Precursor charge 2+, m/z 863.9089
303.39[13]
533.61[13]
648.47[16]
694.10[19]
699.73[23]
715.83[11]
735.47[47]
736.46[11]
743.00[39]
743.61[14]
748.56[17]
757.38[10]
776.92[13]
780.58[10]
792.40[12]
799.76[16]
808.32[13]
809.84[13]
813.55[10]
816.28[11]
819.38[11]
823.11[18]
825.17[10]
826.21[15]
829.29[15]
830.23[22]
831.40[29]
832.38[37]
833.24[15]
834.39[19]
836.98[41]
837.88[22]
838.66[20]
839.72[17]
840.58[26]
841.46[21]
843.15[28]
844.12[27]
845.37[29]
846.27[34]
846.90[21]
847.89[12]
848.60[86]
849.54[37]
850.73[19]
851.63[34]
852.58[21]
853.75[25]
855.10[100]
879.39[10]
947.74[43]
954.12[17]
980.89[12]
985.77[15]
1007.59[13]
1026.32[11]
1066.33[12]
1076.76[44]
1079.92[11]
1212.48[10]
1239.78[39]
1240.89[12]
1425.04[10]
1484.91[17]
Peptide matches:
- EISSAYEVLSDDDKR (very strong, 99%)
Mods: none | Calculated mass: 1725.8057 Da | Intensity explained: 39% | Backbone bonds with an ion: 10 of 14 | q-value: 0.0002 | Neutral mass: 1725.803 Da | Order not shown by the fragments: S4-A5, K14-R15
Labelled peaks:
y2	303.39
y5	648.47
y12++	699.73
y6	735.47
y6 isotope	736.46
y13++	743.00
b7	780.58
y14++	799.76
y7	848.60
y7 isotope	849.54
parent-H2O++	855.10
y8	947.74
y9	1076.76
y10	1239.78
y10 isotope	1240.89
y13	1484.91

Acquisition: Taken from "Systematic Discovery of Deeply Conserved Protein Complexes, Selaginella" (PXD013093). Species: Selaginella moellendorffii. Conditions of this sample: run type: fraction series; material: green tissue; extract: native protein extract, size exclusion chromatography; fraction: SEC fraction 05. The digesting enzyme was trypsin. Recorded on Orbitrap Fusion Lumos. The fragment scans are low resolution (about ±0.5 m/z).